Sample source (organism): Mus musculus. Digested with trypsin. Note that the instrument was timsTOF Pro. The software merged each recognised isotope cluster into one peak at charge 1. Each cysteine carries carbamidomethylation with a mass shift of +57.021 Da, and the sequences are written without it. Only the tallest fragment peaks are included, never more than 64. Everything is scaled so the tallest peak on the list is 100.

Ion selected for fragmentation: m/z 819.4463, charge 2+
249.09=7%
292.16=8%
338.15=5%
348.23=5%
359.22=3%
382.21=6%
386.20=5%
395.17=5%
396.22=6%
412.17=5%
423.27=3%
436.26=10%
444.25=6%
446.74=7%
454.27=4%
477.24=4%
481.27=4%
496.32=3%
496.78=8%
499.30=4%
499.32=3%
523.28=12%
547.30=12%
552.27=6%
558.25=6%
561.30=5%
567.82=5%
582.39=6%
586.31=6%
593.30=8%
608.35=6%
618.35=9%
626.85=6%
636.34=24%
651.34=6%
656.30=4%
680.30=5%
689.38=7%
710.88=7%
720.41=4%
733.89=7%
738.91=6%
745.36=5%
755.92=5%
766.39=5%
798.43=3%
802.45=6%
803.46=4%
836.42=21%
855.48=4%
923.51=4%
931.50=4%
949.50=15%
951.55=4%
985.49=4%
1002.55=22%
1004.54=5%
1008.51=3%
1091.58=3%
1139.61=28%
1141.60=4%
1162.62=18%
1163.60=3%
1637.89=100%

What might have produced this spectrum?
GAGVTLHEALAAAESLK (99%)

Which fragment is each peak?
{"338.15": "internal HEA", "386.20": "b5", "481.27": "b6-18", "499.30": "b6", "547.30": "y5", "561.30": "y11-18^2", "608.35": "a7", "618.35": "y6", "626.85": "y12^2", "636.34": "b7", "689.38": "y7", "836.42": "b9", "855.48": "y9-18", "931.50": "b10-18", "949.50": "b10", "1002.55": "y10", "1091.58": "b12", "1139.61": "y11", "1162.62": "b13", "1637.89": "p"}

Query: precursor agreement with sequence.
Error in ppm: -0.2 (calculated m/z 819.4465).